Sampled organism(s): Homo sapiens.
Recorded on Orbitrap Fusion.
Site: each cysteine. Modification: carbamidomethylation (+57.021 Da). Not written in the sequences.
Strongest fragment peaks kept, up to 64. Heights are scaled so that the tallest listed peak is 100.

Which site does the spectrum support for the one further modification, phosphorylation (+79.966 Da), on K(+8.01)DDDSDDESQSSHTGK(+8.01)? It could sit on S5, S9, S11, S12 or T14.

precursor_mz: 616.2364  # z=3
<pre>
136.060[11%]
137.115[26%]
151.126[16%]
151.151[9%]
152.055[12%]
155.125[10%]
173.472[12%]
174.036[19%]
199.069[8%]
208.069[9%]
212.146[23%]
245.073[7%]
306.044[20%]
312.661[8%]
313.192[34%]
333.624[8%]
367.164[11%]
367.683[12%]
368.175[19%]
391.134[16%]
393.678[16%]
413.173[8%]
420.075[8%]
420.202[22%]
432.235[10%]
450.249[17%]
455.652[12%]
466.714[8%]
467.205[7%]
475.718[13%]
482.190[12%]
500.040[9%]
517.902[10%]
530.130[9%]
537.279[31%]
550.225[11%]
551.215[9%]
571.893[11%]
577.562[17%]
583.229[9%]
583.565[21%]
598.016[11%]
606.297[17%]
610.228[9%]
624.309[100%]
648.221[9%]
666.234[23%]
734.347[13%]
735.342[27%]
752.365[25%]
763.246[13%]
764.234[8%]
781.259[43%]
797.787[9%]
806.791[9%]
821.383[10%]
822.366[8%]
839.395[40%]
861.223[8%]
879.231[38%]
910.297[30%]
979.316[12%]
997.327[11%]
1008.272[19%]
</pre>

With the modification at S5, the peptide reads K(+8.01)DDDS(+79.97)DDESQSSHTGK(+8.01). A modification at S5 accounts for y8++ at 420.202, y8 at 839.395 and b7 at 879.231, whereas one at S9 does not. The assignment to S5 agrees with y6 at 624.309, y8 at 839.395 and b7 at 879.231, while the assignment to S11 does not. Ion evidence (y6 at 624.309, y8 at 839.395 and b7 at 879.231) fits S5, not S12.

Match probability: 99%
Peak labels:
624.309,y6
781.259,b7-H3PO4
839.395,y8
879.231,b7
313.192,y3
537.279,y5
910.297,b8-H3PO4
735.342,y7-NH3
137.115,y1-H2O
752.365,y7
212.146,y2
666.234,b6-H3PO4
420.202,y8++
583.565,p-H3PO4+++
1008.272,b8
368.175,y7-NH3++
450.249,y4
606.297,y6-H2O
391.134,b7-H3PO4++
475.718,y9-H2O++
734.347,y7-H2O
482.190,b4
455.652,b8-H3PO4++
367.683,y7-H2O++
367.164,b3
997.327,b9-H3PO4
155.125,y1
432.235,y4-H2O
821.383,y8-H2O
806.791,y15-H3PO4++
610.228,p-H2O+++
551.215,b5-H3PO4
797.787,b15-H3PO4++
413.173,internal SSHT
333.624,b6-H3PO4++
861.223,b7-H2O
822.366,y8-NH3
312.661,y6++
245.073,internal DE